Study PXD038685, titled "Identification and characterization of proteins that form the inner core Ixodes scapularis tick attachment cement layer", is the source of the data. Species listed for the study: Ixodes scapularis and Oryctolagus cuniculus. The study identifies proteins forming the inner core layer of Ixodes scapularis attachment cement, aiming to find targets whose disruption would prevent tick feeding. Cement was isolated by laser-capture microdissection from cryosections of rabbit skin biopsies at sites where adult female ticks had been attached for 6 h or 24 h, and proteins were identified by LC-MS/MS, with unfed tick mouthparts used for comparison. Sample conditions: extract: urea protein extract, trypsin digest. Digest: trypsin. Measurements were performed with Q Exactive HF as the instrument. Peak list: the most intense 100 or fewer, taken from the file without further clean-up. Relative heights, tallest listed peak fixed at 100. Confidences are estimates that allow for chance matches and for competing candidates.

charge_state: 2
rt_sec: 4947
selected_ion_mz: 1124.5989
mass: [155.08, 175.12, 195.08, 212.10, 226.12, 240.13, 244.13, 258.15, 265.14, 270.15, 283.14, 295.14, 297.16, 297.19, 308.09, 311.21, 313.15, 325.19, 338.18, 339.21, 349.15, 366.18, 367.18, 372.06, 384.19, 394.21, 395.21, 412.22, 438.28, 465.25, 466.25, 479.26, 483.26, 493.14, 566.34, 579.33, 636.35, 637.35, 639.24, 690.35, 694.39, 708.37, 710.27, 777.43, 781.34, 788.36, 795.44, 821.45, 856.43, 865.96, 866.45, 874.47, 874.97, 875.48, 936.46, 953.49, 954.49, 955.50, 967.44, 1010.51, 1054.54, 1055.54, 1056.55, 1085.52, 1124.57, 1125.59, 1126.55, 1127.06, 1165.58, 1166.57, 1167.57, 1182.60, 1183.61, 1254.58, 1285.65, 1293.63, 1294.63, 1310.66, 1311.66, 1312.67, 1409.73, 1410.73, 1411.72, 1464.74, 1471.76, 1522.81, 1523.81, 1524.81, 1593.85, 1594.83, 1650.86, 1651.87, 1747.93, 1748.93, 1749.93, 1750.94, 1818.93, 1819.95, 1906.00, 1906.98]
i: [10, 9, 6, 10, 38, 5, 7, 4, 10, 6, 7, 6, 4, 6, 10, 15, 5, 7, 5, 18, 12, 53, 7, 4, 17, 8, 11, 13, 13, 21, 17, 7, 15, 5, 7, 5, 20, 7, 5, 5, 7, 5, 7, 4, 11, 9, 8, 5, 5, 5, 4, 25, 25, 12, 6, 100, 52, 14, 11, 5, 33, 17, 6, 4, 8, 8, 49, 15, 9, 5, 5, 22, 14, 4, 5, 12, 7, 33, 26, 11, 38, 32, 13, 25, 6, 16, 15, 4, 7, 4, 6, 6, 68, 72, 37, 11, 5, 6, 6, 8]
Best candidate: AATVSAPGAIVQQTPGYGIAGYR
Posterior probability: 99%
Modifications: none
Elemental formula: C100H158N28O31
Intensity explained: 68%
Bonds covered: 17 of 22
Protein match: Uncharacterized protein (8025896, B7P7W2)
Organism: Ixodes scapularis
Measured neutral mass: 2247.183 Da
Stretches of unproven order: A1-T3, S5-A6, G16-Y17, I19-A20
Peak identities:
953.49 y9
1748.93 y17+i
1747.93 y17
954.49 y9+i
226.12 b3-H2O
1409.73 y13
1749.93 y17+2i
1310.66 y12
1054.54 y10
1410.73 y13+i
1311.66 y12+i
874.97 y17^2+i
874.47 y17^2
1182.60 y11
636.35 y6
339.21 PGAI internal
384.19 QTPG internal
1055.54 y10+i
1522.81 y14
1523.81 y14+i
483.26 b6-H2O
955.50 y9+2i
1183.61 y11+i
1411.72 y13+2i
412.22 b5-H2O
1293.63 y12-NH3
1312.67 y12+2i
1750.94 y17+3i
395.21 y3
155.08 PG internal
1165.58 y11-NH3
175.12 y1
566.34 PGAIVQ internal
244.13 b3
637.35 y6+i
325.19 b4-H2O
1294.63 y12-NH3+i
1593.85 y15
1056.55 y10+2i
1906.00 y19
1651.87 b18-H2O
936.46 y9-NH3
1650.86 y16
865.96 y17-NH3^2
338.18 y2
240.13 VSA-H2O internal
313.15 SAPG internal
856.43 y8
579.33 y5
821.45 b10-H2O
708.37 b9-H2O
866.45 y17-NH3^2+i
1524.81 y14+2i
297.16 APGA internal
258.15 VSA internal